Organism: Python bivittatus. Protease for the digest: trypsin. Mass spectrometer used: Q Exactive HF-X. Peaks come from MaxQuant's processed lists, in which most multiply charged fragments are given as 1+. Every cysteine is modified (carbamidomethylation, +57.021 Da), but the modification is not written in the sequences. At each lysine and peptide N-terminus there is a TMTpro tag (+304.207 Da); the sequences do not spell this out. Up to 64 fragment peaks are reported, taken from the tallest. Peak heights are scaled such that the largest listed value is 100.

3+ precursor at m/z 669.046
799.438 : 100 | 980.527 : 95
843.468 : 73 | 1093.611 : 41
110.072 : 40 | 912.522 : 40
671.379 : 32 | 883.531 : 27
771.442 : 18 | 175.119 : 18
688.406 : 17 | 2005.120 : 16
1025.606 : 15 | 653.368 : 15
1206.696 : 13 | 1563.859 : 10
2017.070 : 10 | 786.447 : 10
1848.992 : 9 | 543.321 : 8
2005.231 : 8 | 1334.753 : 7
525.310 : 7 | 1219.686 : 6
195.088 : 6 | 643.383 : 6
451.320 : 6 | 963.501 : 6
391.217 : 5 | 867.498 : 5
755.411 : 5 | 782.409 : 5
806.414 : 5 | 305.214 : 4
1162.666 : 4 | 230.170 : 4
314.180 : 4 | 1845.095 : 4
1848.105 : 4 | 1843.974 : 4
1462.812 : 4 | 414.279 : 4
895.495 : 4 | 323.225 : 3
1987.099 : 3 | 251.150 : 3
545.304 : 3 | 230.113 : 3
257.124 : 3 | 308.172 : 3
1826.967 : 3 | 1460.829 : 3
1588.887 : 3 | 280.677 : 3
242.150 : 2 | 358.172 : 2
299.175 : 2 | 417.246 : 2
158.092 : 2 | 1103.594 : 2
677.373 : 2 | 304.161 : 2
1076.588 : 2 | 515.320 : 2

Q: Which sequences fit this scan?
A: HTQQIIHGIQQLER - 0.99

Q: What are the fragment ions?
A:
  799.438 b(4)
  980.527 y(8)
  843.468 y(7)
  1093.611 y(9)
  110.072 imm. H
  912.522 b(5)
  671.379 b(3)
  771.442 a(4)
  175.119 y(1)
  2005.120 prec
  1025.606 b(6)
  653.368 b(3)-H2O
  1206.696 y(10)
  1563.859 y(13)
  786.447 y(6)
  543.321 b(2)
  1334.753 y(11)
  525.310 b(2)-H2O
  1219.686 b(8)
  195.088 internal-HG
  643.383 a(3)
  963.501 y(8)-NH3
  391.217 b(4)-H2O++
  782.409 b(4)-NH3
  305.214 whole tag
  1162.666 b(7)
  1462.812 y(12)
  414.279 a(1)
  895.495 b(5)-NH3
  251.150 internal-IH
  545.304 y(4)
  230.113 internal-TQ
  257.124 internal-QQ
  308.172 internal-IHG
  1460.829 b(10)
  1588.887 b(11)
  242.150 internal-QI
  358.172 internal-TQQ
  417.246 y(3)
  158.092 y(1)-NH3
  304.161 y(2)
  1076.588 y(9)-NH3